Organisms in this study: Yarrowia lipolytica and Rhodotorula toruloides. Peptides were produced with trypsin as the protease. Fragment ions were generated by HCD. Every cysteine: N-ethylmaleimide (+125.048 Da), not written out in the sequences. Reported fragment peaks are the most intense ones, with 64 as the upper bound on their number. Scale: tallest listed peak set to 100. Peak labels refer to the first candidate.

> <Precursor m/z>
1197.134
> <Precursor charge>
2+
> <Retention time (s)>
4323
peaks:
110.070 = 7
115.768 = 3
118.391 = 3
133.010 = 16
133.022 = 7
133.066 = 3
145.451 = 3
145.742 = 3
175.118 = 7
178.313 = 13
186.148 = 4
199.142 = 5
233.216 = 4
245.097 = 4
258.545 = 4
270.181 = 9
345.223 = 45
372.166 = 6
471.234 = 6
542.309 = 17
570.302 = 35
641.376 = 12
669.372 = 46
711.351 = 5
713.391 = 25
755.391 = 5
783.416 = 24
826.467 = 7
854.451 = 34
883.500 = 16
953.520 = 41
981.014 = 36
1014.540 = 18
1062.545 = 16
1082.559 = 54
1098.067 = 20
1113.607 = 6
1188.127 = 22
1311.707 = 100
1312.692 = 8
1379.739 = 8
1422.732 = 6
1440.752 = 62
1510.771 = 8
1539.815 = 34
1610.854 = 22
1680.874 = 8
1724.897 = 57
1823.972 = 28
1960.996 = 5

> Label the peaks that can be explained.
  175.118 y1 +R
  345.223 y3 +GI
  713.391 y7
  883.500 y9 +GI
  1014.540 y10 +M
  1113.607 y11 +V
  1311.707 y13 +PT
  1440.752 y14 +E
  1539.815 y15 +V
  1610.854 y16 +A
  1724.897 y17 +N
  1823.972 y18 +V
  981.014 y19²⁺ +H
  1062.545 y20²⁺ +Y
  1098.067 y21²⁺ +A
  199.142 b2 +VV
  270.181 b3 +A
  570.302 b5 +YH
  669.372 b6 +V
  783.416 b7 +N
  854.451 b8 +A
  953.520 b9 +V
  1082.559 b10 +E
  1379.739 b13 +PTV
  1510.771 b14 +M
  1680.874 b16 +GI
  1422.732 y14-H2O
  542.309 a5
  641.376 a6
  1188.127 precursor-H2O²⁺
  372.166 internal AYH
  471.234 internal VAYH
  110.070 imm(H)

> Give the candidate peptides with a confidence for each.
VVAYHVNAVEPTVMGIGPVDGIR - 0.99

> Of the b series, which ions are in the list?
b2, b3, b5, b6, b7, b8, b9, b10, b13, b14 and b16.

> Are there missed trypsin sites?
No.